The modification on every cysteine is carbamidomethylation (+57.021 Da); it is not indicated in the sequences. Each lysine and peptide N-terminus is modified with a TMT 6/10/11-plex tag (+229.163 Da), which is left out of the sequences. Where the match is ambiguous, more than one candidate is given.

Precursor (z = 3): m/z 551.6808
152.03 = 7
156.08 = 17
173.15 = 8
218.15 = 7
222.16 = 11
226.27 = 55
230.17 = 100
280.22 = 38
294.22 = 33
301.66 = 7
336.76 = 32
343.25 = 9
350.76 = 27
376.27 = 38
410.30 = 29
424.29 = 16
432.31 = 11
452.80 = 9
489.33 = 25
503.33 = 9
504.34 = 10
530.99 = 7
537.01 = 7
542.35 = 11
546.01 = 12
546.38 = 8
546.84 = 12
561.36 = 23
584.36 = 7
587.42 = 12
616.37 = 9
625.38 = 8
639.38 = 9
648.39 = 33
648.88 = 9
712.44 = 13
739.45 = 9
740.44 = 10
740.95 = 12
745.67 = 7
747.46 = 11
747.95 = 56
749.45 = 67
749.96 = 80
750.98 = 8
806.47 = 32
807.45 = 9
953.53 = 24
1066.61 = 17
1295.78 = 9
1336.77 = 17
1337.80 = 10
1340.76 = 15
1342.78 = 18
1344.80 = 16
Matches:
1. KLFGTSGQK (confidence 99%)
Modified residues: only the fixed ones; Elemental formula: C67[13C]12H132N15[15N]3O19; Intensity explained: 35%; Cleavages seen: 8 of 8; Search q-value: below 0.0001; Protein match: Epidermal growth factor receptor (EGFR, P00533); Position in protein: 479-487; Protein's organism: Homo sapiens; Measured neutral mass: 1652.021 Da; Stretches of unproven order: none
Peak annotations: 230.17 intact tag | 294.22 b1++ | 350.76 b2++ | 376.27 y1+ | 424.29 b3++ | 452.80 b4++ | 503.33 b5++ | 504.34 y2+ | 546.01 p-NH3+++ | 546.84 b6++ | 561.36 y3+ | 587.42 b1+ | 639.38 b8++ | 648.39 y4+ | 953.53 y7+ | 1066.61 y8+

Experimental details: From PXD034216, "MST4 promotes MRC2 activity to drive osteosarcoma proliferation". Origin (species): Homo sapiens. The protease used was trypsin. The measurements used Orbitrap Fusion as the mass spectrometer and HCD for fragmentation.